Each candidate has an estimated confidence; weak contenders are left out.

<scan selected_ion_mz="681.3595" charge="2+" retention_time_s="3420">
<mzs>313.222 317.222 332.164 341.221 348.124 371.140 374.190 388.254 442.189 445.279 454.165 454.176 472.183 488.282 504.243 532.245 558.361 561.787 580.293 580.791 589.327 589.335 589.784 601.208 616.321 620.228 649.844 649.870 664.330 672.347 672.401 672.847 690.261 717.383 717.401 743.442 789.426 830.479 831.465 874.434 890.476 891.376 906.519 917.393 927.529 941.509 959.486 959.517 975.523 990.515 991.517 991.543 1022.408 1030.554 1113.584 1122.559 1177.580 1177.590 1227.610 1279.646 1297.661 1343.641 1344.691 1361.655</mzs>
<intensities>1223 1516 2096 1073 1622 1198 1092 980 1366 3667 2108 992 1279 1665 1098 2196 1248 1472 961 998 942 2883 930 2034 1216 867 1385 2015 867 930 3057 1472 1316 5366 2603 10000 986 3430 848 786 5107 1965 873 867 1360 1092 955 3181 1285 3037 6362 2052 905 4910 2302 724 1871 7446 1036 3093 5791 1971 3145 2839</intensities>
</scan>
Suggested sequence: AIM(+15.99)AEIQTLEAR [0.99]
Mods: oxidation on M3
Precursor error: +1.8 ppm
Bonds covered: 7 of 11
Neutral mass: 1360.704 Da
Order not fixed by the main ion series: A1-I2, L9-R12
Fragment matches: {"1177.590": "y10", "717.383": "y6", "1030.554": "y9", "830.479": "y7", "959.517": "y8", "1113.584": "y10-CH4SO", "532.245": "b5", "332.164": "b3", "488.282": "y4", "348.124": "internal-M(+15.99)AE", "672.847": "precursor-NH3++", "941.509": "y8-H2O", "580.791": "y10-H2O++ iso1", "580.293": "y10-H2O++", "589.327": "y5", "874.434": "b8"}

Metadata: For digestion, trypsin was used. The instrument in this experiment was timsTOF HT.